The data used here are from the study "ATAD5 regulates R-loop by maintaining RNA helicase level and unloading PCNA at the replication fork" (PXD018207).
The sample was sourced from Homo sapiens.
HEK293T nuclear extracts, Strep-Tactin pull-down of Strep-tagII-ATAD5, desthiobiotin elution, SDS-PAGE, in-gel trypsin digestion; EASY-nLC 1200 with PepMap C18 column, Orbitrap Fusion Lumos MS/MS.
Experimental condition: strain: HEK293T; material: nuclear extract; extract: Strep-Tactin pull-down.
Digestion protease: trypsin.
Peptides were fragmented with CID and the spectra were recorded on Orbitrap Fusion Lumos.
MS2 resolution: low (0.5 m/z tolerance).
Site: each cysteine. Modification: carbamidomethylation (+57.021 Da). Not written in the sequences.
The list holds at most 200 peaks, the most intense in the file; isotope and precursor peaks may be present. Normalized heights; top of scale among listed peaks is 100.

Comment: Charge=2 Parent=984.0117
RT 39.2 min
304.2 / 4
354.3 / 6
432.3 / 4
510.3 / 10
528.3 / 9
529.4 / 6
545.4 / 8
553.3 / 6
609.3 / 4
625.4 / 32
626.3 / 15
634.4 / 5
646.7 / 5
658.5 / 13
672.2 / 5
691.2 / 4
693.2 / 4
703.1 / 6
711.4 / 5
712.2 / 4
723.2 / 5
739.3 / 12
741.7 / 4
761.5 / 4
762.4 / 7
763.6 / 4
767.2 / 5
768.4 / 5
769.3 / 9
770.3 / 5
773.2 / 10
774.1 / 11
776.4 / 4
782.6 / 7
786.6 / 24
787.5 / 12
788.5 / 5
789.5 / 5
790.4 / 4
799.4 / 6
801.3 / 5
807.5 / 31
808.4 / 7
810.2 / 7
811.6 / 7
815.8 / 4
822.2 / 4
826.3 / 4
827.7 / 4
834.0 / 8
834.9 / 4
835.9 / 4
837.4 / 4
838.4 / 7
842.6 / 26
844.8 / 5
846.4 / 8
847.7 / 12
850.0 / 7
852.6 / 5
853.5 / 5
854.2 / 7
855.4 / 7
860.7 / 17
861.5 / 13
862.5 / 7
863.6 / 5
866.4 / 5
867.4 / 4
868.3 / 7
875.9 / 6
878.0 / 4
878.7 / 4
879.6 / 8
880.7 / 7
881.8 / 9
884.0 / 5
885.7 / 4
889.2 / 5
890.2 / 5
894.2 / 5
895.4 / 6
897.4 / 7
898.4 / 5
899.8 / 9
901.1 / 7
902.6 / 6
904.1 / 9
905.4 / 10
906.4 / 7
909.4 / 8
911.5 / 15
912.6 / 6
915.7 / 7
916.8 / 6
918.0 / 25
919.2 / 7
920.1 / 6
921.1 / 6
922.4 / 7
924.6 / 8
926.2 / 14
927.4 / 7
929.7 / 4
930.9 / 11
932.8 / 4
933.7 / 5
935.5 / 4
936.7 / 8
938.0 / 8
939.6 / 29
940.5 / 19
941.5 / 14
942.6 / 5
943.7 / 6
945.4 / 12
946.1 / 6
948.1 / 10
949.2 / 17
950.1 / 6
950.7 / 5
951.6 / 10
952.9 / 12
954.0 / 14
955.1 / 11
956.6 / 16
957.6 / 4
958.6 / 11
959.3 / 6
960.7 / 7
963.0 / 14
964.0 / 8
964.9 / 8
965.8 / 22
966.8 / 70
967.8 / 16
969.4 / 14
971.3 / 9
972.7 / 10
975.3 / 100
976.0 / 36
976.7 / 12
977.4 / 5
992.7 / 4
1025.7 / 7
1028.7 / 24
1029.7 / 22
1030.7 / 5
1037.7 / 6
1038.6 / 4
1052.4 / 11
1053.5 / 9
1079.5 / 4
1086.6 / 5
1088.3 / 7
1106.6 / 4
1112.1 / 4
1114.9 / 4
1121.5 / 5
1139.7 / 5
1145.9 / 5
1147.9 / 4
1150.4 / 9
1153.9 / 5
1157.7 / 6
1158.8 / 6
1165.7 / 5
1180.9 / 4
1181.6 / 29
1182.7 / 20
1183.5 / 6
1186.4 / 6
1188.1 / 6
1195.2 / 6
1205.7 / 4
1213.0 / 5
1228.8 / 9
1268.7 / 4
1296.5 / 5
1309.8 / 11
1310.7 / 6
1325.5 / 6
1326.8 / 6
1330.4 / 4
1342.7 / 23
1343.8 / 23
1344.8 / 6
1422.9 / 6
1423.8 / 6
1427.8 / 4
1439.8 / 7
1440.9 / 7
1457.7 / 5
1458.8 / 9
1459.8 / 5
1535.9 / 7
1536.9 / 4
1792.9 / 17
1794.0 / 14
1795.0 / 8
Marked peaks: y2+ +ER (304.2) | y3+ +Q (432.3) | y4+ +I (545.4) | y5+ +L (658.5) | y6+ +K (786.6) | y7+ +E (915.7) | y8+ +L (1028.7) | y9+ +E (1157.7) | y10+ +A (1228.8) | y11+ +N (1342.7) | y13++ +RD (807.5) | b3+ +(pyro)-QLE (354.3) | b4+ +R (510.3) | b5+ +D (625.4) | b6+ +N (739.3) | b8+ +AE (939.6) | b10+ +LE (1181.6) | b11+ +K (1309.8) | b12+ +L (1422.9) | b13+ +I (1535.9) | b15+ +QE (1792.9) | y4-NH3+ (528.3) | y9-H2O+ (1139.7) | y12-H2O+ (1439.8) | b8-NH3+ (922.4) | a6+ (711.4) | precursor-H2O++ (975.3) | b5+ M+1 (626.3) | y6+ M+1 (787.5) | b8+ M+1 (940.5) | b10+ M+1 (1182.7) | b11+ M+1 (1310.7) | y11+ M+1 (1343.8) | b12+ M+1 (1423.8) | b13+ M+1 (1536.9) | b15+ M+1 (1794.0)
Matches: {"(pyro)-QLERDNAELEKLIQER": 0.99}
Modified residues: cyclisation to pyroglutamate on the N-terminus
Formula: C83H139N25O30
Calculated monoisotopic mass: 1966.0120 Da
Precursor error: -1.6 ppm
Matched intensity: 31%
Backbone bonds with an ion: 13 of 15
Protein: Keratin, type I cuticular Ha4 (KRT34, O76011)
Location: 76-91
Taxon: Homo sapiens
Measured neutral mass: 1966.009 Da